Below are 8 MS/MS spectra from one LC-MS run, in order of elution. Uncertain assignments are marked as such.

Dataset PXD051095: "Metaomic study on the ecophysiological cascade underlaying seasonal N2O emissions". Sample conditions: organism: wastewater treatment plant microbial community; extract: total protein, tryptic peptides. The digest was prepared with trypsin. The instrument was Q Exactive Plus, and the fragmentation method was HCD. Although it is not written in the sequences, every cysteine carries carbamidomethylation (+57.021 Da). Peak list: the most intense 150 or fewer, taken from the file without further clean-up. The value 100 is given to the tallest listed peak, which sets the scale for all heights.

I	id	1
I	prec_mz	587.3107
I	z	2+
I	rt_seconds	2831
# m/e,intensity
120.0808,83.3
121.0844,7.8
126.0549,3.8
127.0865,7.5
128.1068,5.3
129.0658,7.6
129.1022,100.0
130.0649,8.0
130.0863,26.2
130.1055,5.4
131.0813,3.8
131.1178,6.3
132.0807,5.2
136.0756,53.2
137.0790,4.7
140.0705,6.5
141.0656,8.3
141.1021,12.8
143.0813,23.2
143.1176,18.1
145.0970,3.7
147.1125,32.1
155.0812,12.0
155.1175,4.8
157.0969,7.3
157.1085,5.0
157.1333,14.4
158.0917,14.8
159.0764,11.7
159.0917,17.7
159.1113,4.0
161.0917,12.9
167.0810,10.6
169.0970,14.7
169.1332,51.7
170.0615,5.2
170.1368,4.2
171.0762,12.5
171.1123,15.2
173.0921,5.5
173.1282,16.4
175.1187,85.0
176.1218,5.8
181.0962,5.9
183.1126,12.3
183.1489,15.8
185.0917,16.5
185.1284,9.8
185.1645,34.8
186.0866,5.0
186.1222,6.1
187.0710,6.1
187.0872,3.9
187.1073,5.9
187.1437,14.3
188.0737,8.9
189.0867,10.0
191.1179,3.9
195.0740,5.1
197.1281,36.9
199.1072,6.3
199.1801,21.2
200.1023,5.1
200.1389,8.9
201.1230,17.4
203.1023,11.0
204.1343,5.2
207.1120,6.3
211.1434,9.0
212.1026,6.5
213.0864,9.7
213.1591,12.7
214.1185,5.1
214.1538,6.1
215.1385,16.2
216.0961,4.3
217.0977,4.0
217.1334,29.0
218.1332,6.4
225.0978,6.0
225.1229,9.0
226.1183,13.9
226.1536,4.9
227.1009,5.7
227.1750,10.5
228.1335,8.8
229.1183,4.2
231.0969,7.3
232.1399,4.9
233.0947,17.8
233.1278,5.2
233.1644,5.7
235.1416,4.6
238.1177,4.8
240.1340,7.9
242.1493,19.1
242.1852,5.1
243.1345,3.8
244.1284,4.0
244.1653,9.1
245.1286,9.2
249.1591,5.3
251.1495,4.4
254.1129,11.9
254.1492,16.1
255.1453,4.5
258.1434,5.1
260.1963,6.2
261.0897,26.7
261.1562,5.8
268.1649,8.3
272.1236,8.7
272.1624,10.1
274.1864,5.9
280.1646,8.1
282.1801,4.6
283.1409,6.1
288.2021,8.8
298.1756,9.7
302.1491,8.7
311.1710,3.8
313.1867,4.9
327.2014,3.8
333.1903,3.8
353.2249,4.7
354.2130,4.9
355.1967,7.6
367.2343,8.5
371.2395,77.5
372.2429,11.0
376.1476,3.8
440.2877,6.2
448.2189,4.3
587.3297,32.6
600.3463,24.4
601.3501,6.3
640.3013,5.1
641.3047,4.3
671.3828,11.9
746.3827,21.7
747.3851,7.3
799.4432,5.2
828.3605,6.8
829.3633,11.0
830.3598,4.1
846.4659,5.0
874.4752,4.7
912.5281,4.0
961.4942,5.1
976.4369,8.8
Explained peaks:
m/z 175.1187: y1 +R
m/z 232.1399: y2 +G
m/z 333.1903: y3 +T
m/z 600.3463: y6 +PGI
m/z 671.3828: y7 +A
m/z 799.4432: y8 +Q
m/z 912.5281: y9 +I
m/z 261.0897: b2 +ME
m/z 157.1085: y1-H2O
m/z 158.0917: y1-NH3
m/z 233.0947: a2
m/z 176.1218: y1 isotope
m/z 601.3501: y6 isotope
Candidate: MEIQAPGITGR as its M+1 isotope - 65%; else something else - 35%

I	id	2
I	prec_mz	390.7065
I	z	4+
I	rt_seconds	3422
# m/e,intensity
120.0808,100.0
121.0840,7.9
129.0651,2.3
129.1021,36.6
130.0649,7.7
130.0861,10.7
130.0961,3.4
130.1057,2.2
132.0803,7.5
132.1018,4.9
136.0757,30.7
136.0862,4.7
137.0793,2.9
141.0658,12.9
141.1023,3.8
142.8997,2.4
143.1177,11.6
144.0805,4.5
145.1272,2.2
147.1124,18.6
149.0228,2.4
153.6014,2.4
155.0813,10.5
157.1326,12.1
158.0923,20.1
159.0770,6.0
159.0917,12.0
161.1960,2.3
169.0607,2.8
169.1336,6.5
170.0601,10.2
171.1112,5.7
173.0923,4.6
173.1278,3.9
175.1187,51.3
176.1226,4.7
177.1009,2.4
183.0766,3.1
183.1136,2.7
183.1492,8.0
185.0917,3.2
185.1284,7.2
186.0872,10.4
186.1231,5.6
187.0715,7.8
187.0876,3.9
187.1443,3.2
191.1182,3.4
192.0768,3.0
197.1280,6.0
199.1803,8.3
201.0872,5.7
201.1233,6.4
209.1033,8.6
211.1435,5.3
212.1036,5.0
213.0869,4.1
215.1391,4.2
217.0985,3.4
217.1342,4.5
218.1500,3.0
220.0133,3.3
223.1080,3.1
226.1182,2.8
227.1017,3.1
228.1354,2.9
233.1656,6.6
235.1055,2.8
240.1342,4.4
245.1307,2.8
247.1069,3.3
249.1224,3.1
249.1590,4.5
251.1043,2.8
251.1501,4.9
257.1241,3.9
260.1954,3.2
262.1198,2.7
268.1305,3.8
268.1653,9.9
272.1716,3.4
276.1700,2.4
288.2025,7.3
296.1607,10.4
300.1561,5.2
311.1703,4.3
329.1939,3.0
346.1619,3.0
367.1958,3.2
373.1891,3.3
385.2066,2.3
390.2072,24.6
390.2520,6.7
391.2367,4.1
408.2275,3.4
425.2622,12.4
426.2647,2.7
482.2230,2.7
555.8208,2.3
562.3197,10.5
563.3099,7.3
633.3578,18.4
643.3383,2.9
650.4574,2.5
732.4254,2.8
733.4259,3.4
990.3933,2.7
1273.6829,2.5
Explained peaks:
m/z 175.1187: y1 +R
m/z 288.2025: y2 +L
m/z 425.2622: y3 +H
m/z 562.3197: y4 +H
m/z 633.3578: y5 +A
m/z 732.4254: y6 +V
m/z 201.0872: b2 +EA
m/z 385.2066: b4 +IA
m/z 158.0923: y1-NH3
m/z 183.0766: b2-H2O
m/z 296.1607: b3-H2O
m/z 367.1958: b4-H2O
m/z 482.2230: b5-H2O
m/z 173.0923: a2
m/z 257.1241: int(AAN)
m/z 300.1561: int(IAD)
m/z 346.1619: int(AHH)
m/z 176.1226: y1 isotope
m/z 426.2647: y3 isotope
m/z 733.4259: y6 isotope
Candidate: EAIADAANAVAHHLR as its M+1 isotope - 95%
Calculated monoisotopic mass: 1557.8012 Da | Protein: aconitate hydratase (acnA, R4Z5K0)

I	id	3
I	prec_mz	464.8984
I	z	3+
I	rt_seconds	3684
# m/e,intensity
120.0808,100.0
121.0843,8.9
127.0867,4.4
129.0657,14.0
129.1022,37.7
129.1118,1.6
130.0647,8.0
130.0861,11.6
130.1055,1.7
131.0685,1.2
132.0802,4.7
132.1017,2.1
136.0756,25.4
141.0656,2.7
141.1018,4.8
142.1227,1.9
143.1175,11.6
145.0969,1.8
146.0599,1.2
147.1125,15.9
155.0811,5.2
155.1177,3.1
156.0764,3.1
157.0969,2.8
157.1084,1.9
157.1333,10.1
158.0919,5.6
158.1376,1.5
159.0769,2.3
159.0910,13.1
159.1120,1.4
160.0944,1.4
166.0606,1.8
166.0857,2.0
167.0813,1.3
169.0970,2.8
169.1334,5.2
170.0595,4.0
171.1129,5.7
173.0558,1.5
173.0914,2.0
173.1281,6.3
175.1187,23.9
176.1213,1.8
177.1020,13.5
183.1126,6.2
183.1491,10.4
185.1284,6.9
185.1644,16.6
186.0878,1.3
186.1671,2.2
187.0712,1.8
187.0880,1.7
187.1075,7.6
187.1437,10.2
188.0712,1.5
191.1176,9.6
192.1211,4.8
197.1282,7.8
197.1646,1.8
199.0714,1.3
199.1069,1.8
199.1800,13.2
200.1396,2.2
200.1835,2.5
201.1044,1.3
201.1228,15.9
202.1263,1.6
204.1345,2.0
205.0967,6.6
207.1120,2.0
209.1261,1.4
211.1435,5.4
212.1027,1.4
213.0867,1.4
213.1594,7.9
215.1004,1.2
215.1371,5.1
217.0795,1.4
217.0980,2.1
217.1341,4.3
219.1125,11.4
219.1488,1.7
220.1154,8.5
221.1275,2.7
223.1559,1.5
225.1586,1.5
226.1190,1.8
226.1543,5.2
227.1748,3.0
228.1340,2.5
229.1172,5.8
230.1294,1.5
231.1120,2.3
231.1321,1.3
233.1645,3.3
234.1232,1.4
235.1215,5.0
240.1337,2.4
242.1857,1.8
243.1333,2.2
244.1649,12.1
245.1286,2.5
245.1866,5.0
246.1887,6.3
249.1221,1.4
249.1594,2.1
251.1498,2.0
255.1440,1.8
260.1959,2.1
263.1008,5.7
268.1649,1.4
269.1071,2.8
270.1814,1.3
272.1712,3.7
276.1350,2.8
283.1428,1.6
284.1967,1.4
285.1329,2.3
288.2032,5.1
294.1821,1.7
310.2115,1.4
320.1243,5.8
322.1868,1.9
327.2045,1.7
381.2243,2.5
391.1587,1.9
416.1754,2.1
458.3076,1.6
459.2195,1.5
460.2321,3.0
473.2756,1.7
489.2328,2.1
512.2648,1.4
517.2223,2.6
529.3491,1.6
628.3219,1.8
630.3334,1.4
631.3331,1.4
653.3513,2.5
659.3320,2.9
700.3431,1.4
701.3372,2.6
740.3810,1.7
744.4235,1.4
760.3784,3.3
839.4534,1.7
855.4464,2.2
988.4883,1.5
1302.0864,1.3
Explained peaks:
m/z 147.1125: y1 +K
m/z 244.1649: y2 +P
m/z 381.2243: y3 +H
m/z 191.1176: y3^2+
m/z 512.2648: y4 +M
m/z 659.3320: y5 +F
m/z 760.3784: y6 +T
m/z 988.4883: y8 +DI
m/z 129.0657: b2 +GA
m/z 129.1022: y1-H2O
m/z 130.0861: y1-NH3
m/z 226.1543: y2-H2O
m/z 855.4464: y7-H2O
m/z 276.1350: int(AGF)
m/z 320.1243: int(GFD)
m/z 391.1587: int(AGFD)
m/z 416.1754: int(FMH)
m/z 517.2223: int(TFMH)
m/z 120.0808: Imm-F
m/z 121.0843: Imm-F isotope
Candidate: GAAGFDITFMHPK as its M+1 isotope - 70%; else something else - 30%

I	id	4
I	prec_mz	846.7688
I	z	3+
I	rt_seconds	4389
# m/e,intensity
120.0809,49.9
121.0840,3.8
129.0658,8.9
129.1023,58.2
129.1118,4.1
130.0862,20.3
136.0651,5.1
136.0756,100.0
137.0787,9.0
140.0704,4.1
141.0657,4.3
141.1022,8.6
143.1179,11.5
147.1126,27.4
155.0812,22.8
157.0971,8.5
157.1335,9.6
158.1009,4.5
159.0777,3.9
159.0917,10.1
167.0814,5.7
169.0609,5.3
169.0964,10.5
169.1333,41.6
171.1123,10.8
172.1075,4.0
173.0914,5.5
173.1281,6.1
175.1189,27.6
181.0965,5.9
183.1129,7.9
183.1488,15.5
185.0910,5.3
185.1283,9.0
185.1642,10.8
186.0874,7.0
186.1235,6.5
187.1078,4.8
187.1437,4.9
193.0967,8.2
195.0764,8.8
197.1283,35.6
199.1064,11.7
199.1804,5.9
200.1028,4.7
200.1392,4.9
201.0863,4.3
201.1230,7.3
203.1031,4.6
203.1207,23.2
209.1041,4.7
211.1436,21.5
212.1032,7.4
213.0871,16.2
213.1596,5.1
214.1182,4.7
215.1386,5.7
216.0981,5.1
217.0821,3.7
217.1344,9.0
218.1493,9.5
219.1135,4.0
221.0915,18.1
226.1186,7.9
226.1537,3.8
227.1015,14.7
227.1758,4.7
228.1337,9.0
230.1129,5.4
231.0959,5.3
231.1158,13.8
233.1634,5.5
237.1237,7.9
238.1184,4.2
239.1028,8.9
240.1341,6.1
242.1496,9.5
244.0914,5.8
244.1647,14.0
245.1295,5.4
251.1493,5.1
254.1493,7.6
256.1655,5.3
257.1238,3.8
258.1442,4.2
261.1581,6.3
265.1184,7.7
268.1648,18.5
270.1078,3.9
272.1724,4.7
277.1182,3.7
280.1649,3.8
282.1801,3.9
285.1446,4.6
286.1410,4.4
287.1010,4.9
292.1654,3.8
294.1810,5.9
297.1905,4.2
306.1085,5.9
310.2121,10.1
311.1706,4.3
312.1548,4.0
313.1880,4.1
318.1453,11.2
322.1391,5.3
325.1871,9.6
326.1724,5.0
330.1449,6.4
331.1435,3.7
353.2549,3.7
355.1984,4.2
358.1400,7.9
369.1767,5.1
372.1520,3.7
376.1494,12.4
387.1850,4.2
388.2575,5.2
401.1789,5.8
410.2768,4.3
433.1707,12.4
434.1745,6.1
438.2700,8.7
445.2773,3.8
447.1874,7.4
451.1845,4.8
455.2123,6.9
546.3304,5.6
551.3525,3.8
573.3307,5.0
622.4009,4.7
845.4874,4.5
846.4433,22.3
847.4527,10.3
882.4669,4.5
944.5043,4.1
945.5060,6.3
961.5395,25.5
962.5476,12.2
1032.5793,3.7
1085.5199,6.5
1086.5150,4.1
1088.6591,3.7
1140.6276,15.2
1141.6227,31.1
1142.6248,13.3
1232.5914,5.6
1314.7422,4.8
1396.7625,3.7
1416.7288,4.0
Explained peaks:
m/z 147.1126: y1 +K
m/z 218.1493: y2 +A
m/z 388.2575: y4 +GL
m/z 1085.5199: y11
m/z 1232.5914: y12 +F
m/z 211.1436: b2 +IP
m/z 310.2121: b3 +V
m/z 438.2700: b5 +AG
m/z 551.3525: b6 +I
m/z 129.1023: y1-H2O
m/z 130.0862: y1-NH3
m/z 200.1392: y2-H2O
m/z 201.1230: y2-NH3
m/z 183.1488: a2
m/z 410.2768: a5
m/z 120.0809: Imm-F
m/z 121.0840: Imm-F isotope
m/z 1086.5150: y11 isotope
Candidate: IPVAGIAGDQQAALFGQGCHSAGLAK as its M+1 isotope - 85%; else something else - 15%
Calculated monoisotopic mass: 2536.2856 Da | Protein: Glycerol kinase (glpK, A0A6A7RRA0)

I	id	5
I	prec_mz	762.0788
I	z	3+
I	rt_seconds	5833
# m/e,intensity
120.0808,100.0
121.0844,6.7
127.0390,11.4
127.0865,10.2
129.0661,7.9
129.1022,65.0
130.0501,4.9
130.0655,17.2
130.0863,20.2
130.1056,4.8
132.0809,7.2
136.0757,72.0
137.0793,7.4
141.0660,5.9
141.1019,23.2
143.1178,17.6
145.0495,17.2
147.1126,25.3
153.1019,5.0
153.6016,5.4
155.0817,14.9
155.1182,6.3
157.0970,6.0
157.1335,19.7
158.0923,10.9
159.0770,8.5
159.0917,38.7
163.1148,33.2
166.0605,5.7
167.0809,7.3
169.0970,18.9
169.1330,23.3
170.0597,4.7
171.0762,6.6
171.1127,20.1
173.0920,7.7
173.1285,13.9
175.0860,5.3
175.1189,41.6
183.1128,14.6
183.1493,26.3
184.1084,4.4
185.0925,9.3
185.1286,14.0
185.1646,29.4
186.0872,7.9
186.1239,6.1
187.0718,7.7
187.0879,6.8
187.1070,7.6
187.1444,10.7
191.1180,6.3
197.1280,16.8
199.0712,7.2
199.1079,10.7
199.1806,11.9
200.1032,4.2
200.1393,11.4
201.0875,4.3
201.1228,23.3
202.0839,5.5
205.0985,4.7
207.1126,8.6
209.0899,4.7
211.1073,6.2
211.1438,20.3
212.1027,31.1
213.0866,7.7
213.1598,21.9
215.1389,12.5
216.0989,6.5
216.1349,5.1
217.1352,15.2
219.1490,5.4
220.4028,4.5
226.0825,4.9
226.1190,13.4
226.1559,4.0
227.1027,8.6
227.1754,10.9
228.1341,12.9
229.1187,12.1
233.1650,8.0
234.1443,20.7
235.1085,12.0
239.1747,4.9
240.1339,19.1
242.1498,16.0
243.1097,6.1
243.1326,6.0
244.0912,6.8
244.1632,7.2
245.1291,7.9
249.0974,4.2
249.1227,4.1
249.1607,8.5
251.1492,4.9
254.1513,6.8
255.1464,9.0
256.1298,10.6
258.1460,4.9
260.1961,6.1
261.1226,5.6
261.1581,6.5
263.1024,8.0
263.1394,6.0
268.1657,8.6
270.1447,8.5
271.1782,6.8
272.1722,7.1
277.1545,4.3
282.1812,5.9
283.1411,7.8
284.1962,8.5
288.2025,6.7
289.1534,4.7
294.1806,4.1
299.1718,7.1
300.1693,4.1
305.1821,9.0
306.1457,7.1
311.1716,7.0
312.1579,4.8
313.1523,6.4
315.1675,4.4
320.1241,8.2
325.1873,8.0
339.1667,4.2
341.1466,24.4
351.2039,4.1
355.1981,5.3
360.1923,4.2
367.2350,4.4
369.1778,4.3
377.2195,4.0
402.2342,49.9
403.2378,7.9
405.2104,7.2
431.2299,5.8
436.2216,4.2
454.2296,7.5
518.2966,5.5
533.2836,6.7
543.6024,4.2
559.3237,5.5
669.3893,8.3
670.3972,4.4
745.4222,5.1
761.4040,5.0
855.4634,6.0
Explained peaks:
m/z 147.1126: y1 +K
m/z 234.1443: y2 +S
m/z 305.1821: y3 +A
m/z 402.2342: y4 +P
m/z 669.3893: y7 +GPI
m/z 855.4634: y9 +GE
m/z 213.1598: b2 +LV
m/z 284.1962: b3 +A
m/z 518.2966: b5 +YA
m/z 745.4222: b8 +VAG
m/z 129.1022: y1-H2O
m/z 130.0863: y1-NH3
m/z 216.1349: y2-H2O
m/z 249.1607: y5-H2O^2+
m/z 185.1646: a2
m/z 136.0757: Imm-Y
m/z 137.0793: Imm-Y isotope
m/z 403.2378: y4 isotope
m/z 670.3972: y7 isotope
Candidate: LVAYAVAGVPNEIMGEGPIPASK as its M+1 isotope - 70%; else something else - 30%

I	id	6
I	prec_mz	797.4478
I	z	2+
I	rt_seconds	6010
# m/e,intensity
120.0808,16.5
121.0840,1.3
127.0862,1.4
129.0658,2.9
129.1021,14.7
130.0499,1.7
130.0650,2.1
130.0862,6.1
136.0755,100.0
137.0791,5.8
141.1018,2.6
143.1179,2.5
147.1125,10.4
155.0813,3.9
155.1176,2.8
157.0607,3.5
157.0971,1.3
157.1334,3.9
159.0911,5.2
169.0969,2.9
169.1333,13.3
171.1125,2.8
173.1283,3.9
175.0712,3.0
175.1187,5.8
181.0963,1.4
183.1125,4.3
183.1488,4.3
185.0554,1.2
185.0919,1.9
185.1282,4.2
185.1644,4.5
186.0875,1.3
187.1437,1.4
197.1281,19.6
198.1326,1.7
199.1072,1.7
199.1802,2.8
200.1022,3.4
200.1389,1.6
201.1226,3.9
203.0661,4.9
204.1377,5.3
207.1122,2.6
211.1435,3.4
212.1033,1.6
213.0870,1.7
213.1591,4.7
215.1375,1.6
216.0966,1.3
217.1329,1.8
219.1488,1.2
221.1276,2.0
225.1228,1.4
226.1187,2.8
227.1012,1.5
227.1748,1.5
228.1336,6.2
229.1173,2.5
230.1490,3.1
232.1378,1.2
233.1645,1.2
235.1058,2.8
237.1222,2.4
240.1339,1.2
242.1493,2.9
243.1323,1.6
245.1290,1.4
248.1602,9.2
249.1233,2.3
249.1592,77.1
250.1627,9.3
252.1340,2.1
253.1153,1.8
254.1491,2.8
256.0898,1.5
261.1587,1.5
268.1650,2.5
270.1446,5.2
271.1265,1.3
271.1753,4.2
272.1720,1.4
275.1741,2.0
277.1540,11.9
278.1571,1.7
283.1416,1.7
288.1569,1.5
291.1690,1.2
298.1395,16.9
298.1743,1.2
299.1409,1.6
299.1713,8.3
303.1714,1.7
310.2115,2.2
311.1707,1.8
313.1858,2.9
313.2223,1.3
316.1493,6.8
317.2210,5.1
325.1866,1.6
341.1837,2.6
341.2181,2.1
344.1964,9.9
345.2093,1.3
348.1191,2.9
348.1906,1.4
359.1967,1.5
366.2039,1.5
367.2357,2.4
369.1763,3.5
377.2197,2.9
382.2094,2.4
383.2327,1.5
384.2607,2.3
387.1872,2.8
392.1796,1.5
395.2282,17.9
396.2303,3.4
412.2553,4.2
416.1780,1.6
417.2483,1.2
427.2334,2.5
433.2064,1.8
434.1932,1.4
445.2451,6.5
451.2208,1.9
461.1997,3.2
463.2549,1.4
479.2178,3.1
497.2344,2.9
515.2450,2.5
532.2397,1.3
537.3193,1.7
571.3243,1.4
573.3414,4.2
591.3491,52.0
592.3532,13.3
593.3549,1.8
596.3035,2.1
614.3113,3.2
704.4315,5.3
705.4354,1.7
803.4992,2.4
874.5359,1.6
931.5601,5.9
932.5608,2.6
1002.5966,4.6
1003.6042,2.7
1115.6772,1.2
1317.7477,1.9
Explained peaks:
m/z 147.1125: y1 +K
m/z 248.1602: y2 +T
m/z 395.2282: y3 +F
m/z 591.3491: y5 +PV
m/z 704.4315: y6 +I
m/z 803.4992: y7 +V
m/z 874.5359: y8 +A
m/z 931.5601: y9 +G
m/z 1002.5966: y10 +A
m/z 1115.6772: y11 +I
m/z 1317.7477: y13 +N[+0.9840]S
m/z 277.1540: b2 +YI
m/z 392.1796: b3 +N[+0.9840]
m/z 479.2178: b4 +S
m/z 129.1021: y1-H2O
m/z 130.0862: y1-NH3
m/z 230.1490: y2-H2O
m/z 377.2197: y3-H2O
m/z 573.3414: y5-H2O
m/z 461.1997: b4-H2O
m/z 249.1592: a2
m/z 451.2208: a4
m/z 129.0658: int(AG)
m/z 143.1179: int(AV-CO)
m/z 157.1334: int(IA-CO)
m/z 169.1333: int(PV-CO)
m/z 171.1125: int(AV)
m/z 173.1283: int(SI-CO)
m/z 175.0712: int(N[+0.9840]S-CO)
m/z 183.1125: int(SI-H2O)
m/z 183.1488: int(IP-CO)
m/z 185.0554: int(N[+0.9840]S-H2O)
m/z 185.1282: int(IA)
m/z 185.1644: int(VI-CO)
m/z 197.1281: int(PV)
m/z 200.1022: int(AGA)
m/z 201.1226: int(SI)
m/z 203.0661: int(N[+0.9840]S)
m/z 211.1435: int(IP)
m/z 213.1591: int(VI)
m/z 221.1276: int(FT-CO)
m/z 228.1336: int(GAV)
m/z 229.1173: int(IN[+0.9840])
m/z 242.1493: int(IAG)
m/z 249.1233: int(FT)
m/z 298.1395: int(IN[+0.9840]S-H2O)
m/z 299.1713: int(AGAV)
m/z 310.2115: int(VIP)
m/z 313.1858: int(IAGA)
m/z 316.1493: int(IN[+0.9840]S)
m/z 341.2181: int(GAVI)
m/z 344.1964: int(PVF)
m/z 348.1906: int(VFT)
m/z 387.1872: int(N[+0.9840]SIA)
m/z 445.2451: int(PVFT)
m/z 120.0808: Imm-F
m/z 136.0755: Imm-Y
m/z 121.0840: Imm-F isotope
m/z 137.0791: Imm-Y isotope
m/z 198.1326: int(PV) isotope
m/z 250.1627: a2 isotope
m/z 278.1571: b2 isotope
m/z 299.1409: int(IN[+0.9840]S-H2O) isotope
m/z 396.2303: y3 isotope
m/z 592.3532: y5 isotope
m/z 593.3549: y5 2nd isotope
m/z 705.4354: y6 isotope
m/z 932.5608: y9 isotope
m/z 1003.6042: y10 isotope
Candidate: YIN[+0.9840]SIAGAVIPVFTK - 98%
Calculated monoisotopic mass: 1592.8814 Da

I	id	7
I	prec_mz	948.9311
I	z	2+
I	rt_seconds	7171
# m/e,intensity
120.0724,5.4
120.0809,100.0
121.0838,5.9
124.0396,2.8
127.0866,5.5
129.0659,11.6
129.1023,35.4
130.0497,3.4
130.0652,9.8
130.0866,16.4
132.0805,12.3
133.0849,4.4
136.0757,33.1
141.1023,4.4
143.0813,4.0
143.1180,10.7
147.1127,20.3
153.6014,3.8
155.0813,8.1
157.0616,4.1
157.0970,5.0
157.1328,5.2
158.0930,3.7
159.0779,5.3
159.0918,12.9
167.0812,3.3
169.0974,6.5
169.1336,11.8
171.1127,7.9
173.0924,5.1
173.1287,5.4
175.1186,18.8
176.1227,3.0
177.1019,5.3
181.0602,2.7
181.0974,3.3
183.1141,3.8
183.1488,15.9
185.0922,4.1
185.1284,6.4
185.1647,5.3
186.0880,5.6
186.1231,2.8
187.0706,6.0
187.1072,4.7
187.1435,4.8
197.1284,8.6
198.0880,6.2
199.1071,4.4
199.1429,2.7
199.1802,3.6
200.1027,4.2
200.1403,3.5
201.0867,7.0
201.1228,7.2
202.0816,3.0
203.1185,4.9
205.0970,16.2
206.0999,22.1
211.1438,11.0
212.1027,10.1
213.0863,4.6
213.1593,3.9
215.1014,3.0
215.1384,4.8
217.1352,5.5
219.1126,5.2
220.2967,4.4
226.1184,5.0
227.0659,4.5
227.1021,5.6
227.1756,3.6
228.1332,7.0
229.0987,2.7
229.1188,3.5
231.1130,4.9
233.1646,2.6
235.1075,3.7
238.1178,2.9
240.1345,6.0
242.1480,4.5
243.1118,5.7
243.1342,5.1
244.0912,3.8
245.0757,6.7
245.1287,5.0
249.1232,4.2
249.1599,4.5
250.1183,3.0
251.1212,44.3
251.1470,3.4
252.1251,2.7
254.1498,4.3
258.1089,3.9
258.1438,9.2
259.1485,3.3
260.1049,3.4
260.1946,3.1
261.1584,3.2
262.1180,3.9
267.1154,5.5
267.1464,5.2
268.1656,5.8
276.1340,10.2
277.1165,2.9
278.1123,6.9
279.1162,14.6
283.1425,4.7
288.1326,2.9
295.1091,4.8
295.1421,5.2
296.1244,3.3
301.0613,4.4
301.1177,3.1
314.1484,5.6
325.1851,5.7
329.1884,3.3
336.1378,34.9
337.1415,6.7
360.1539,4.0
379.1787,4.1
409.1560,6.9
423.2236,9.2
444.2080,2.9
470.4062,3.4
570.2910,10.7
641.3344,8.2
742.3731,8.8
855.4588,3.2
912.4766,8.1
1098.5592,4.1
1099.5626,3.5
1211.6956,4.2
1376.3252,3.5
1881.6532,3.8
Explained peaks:
m/z 147.1127: y1 +K
m/z 423.2236: y3 +FE
m/z 570.2910: y4 +F
m/z 641.3344: y5 +A
m/z 742.3731: y6 +T
m/z 855.4588: y7 +L
m/z 912.4766: y8 +G
m/z 279.1162: b2 +MF
m/z 336.1378: b3 +G
m/z 129.1023: y1-H2O
m/z 130.0866: y1-NH3
m/z 258.1438: y2-H2O
m/z 251.1212: a2
m/z 244.0912: int(GEG)
m/z 258.1089: int(GAE)
m/z 276.1340: int(FGA)
m/z 120.0809: Imm-F
m/z 121.0838: Imm-F isotope
m/z 252.1251: a2 isotope
m/z 259.1485: y2-H2O isotope
m/z 337.1415: b3 isotope
Candidate: MFGAEDFGEGLTAFFEK as its M+1 isotope - 99%
Calculated monoisotopic mass: 1894.8448 Da | Protein: Putative 3-hydroxybutyryl-CoA dehydratase (BN381_400021, R4Z1A1)

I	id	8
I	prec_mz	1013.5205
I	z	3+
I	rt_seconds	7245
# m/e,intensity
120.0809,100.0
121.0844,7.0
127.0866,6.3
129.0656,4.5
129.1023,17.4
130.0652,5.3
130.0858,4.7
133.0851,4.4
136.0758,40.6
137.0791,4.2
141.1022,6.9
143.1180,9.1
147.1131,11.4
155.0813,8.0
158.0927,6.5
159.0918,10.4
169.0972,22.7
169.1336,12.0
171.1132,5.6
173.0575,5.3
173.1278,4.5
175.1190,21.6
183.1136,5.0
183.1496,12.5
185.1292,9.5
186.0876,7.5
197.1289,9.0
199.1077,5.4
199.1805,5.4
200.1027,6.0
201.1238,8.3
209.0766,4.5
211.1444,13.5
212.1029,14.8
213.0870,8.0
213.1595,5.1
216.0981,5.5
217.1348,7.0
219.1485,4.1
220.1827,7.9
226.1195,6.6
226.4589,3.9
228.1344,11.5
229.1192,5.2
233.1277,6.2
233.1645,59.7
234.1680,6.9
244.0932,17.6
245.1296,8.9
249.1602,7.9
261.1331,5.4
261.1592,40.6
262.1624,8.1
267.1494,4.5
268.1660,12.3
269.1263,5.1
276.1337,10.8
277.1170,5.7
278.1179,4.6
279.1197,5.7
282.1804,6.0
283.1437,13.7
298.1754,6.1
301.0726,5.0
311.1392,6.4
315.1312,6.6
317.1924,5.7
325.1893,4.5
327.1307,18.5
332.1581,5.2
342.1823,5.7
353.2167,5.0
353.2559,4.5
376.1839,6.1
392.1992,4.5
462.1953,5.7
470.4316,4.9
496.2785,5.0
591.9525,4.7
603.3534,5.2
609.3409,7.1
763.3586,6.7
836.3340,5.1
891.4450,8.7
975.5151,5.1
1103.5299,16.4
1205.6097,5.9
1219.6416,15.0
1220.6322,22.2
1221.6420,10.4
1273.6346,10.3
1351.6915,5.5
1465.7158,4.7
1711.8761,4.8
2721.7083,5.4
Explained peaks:
m/z 175.1190: y1 +R
m/z 317.1924: y3 +AA
m/z 763.3586: y6 +WME
m/z 891.4450: y7 +K
m/z 1103.5299: y9 +PD
m/z 1273.6346: y11 +GI
m/z 261.1592: b2 +IF
m/z 158.0927: y1-NH3
m/z 233.1645: a2
m/z 268.1660: int(PAV)
m/z 327.1307: int(DPN)
m/z 376.1839: int(FLD)
m/z 120.0809: Imm-F
m/z 159.0918: Imm-W
m/z 121.0844: Imm-F isotope
m/z 234.1680: a2 isotope
m/z 262.1624: b2 isotope
Candidate: IFLDPNDPAVIAQAAIDGIPDKWMEAAR as its M+1 isotope - 85%; else something else - 15%
Calculated monoisotopic mass: 3036.5379 Da | Protein: Nitrate reductase subunit beta (narH, A0A6A7RWU7)